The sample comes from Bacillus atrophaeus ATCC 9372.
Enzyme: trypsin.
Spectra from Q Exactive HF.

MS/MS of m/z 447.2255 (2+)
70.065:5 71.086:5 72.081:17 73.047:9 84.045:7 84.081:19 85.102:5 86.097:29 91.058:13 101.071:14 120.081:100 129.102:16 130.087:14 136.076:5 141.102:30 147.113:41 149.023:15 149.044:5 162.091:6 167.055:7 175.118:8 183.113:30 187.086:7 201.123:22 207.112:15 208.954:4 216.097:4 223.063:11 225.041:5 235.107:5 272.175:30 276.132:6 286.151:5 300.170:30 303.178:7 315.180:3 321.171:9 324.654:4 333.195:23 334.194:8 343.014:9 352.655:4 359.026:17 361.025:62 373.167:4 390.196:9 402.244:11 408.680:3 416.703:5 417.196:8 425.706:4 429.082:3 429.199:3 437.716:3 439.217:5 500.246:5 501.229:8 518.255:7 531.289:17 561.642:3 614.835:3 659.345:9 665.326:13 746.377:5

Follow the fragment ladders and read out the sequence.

The precursor appears at m/z 447.2255 with charge 2+; its neutral mass is 892.436 Da.

y ladder from the C-terminus, baseline water + proton = 19.018:
y1 175.118: +156.100 = R
y2 303.178: +128.060 = Q
y3 402.244: +99.066 = V
y4 531.289: +129.045 = E
y5 659.345: +128.056 = Q
y6 746.377: +87.032 = S
Subtract the last y ion from the whole peptide (MH+): 147.07 = F

matched_peptide = FSQEVQR; calculated_mass = 892.440 Da.

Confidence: 99%
Peak identities: y1 +R = 175.118, y2 +Q = 303.178, y3 +V = 402.244, y4 +E = 531.289, y5 +Q = 659.345, y6 +S = 746.377, b2 +FS = 235.107, y2-NH3 = 286.151, y5-H2O 2+ = 321.171, a2 = 207.112, imm(V) = 72.081, imm(E-H2O) = 84.045, imm(Q) = 101.071, imm(F) = 120.081